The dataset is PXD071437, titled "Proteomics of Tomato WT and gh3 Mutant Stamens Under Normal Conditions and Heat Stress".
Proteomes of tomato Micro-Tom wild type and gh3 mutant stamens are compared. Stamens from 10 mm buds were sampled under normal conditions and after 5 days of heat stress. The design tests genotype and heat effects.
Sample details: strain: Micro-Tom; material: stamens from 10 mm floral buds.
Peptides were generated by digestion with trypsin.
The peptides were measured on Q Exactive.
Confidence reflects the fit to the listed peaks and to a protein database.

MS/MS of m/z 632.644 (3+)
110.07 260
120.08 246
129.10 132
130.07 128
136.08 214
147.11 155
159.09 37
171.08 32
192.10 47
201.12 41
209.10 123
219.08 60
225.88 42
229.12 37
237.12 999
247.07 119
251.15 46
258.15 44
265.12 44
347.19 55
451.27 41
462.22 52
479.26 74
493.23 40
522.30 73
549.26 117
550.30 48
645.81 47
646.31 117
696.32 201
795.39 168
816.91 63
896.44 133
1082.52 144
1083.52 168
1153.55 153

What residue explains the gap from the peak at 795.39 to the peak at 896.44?
The spacing of 101.05 matches threonine (T), whose residue mass is 101.05.

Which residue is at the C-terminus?
K, lysine.

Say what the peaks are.
147.11 -> y1+ +K | 347.19 -> y3+ +AE | 462.22 -> y4+ +D | 549.26 -> y5+ +S | 696.32 -> y6+ +F | 795.39 -> y7+ +V | 896.44 -> y8+ +T | 1082.52 -> y9+ +W | 1153.55 -> y10+ +A | 645.81 -> y11++ +H | 265.12 -> b2+ +TY | 493.23 -> b4+ +DL | 129.10 -> y1-H2O+ | 258.15 -> y2-H2O+ | 1083.52 -> b9-H2O+ | 237.12 -> a2+ | 201.12 -> int TV | 209.10 -> int HA | 229.12 -> int DL | 251.15 -> int LH | 479.26 -> int DLLH | 110.07 -> Imm-H | 120.08 -> Imm-F | 136.08 -> Imm-Y | 159.09 -> Imm-W

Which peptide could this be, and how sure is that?
TYDLLHAWTVFSDAEK (0.99)

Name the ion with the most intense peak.
The peak at m/z 237.12 is a2+: the first 2 residues (TY), charge 1+, minus CO.

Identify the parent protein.
Methyltransferase (LOC101263378, A0A3Q7FCT5), residues 524 to 539.

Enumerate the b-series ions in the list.
b2 and b4.

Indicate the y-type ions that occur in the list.
y1, y3, y4, y5, y6, y7, y8, y9, y10 and y11.